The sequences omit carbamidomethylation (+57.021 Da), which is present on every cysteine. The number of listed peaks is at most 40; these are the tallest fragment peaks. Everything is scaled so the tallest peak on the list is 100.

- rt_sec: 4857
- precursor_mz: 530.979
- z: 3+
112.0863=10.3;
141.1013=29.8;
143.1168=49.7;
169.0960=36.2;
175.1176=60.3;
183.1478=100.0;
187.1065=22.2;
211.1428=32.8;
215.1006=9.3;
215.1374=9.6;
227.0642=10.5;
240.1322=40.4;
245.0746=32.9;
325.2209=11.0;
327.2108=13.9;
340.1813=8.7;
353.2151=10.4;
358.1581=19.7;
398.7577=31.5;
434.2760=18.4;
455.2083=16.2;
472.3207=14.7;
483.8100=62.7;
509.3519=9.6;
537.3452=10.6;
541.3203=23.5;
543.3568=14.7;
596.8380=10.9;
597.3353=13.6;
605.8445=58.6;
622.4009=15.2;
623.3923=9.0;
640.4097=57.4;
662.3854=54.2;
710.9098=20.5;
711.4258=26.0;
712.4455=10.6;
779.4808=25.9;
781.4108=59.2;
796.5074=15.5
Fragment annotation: none made
Best match: no confident match
Precursor neutral mass: 1589.915 Da

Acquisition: The sample originates from Streptomyces coelicolor A3(2). Experimental condition: strain: A3(2); material: 70S ribosome fraction; genotype: wblC deletion mutant; treatment: tetracycline; dose: 0.25 µg/ml; time: 2 h. The enzyme used for digestion was trypsin. MS2 spectra: HCD, acquired on Q Exactive.